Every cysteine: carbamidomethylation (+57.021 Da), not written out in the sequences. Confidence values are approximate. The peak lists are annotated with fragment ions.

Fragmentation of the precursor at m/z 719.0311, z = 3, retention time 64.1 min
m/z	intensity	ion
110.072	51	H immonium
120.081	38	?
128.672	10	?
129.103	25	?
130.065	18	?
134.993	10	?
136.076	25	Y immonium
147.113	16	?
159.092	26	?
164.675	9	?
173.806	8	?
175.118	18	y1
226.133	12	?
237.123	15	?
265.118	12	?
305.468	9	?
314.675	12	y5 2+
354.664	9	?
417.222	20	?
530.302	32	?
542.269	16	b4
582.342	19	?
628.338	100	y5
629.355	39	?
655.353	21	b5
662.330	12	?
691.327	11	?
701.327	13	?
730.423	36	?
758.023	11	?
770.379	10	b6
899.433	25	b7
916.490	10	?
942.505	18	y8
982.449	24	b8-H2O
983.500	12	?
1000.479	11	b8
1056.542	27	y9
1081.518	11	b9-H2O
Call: HQLYIDETVNSNIPT(+27.99)NLR
P(correct): 0.85
PTMs: formylation on T15; Molecular formula: C93H147N27O32; Precursor error: +0.4 ppm; Backbone bonds with an ion: 9 of 17; From protein: Fibrinogen beta chain (FGB, P02675); Position in protein: 179-196; Protein's organism: Homo sapiens; Measured neutral mass: 2154.071 Da

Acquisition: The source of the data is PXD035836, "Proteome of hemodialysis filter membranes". The biological material was derived from Homo sapiens. The proteins had been digested by trypsin. Fragment ions were generated by HCD.